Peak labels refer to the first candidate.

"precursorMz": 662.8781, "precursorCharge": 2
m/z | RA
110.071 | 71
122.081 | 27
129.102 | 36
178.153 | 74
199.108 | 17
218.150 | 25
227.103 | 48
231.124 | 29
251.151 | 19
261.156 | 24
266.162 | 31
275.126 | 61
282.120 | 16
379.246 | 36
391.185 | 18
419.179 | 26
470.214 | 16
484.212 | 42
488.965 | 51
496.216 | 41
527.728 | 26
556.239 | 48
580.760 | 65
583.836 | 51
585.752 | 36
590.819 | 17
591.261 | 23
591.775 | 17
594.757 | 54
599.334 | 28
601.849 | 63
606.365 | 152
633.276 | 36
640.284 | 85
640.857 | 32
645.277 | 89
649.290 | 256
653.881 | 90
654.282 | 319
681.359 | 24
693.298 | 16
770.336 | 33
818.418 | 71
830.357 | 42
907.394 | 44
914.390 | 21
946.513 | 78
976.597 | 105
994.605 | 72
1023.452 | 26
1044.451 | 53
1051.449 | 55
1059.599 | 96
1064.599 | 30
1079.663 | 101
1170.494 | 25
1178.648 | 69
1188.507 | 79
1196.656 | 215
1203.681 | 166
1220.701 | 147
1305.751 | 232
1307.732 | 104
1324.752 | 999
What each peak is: 261.156 y2 | 681.359 y5 | 818.418 y6 | 946.513 y7 | 1059.599 y8 | 1196.656 y9 | 266.162 b2 | 379.246 b3 | 1064.599 b8 | 1178.648 b9 | 129.102 y1-H2O | 653.881 precursor-H2O(2+) | 1324.752 precursor | 110.071 Imm-H
Proposed peptides:
  KHIKHKYENK, high
Elemental formula: C60H97N19O15; Precursor mass error: +0.4 ppm; Intensity explained: 37%; Bonds covered: 7 of 9; Organism: Homo sapiens; Order not fixed by the main ion series: K6-E8

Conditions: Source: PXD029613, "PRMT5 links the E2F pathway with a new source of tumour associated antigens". The analysed material came from Homo sapiens. Experimental condition: strain: HCT116; material: colon cancer cells. No protease digestion was performed before the peptides were measured. Which instrument? Orbitrap Fusion Lumos.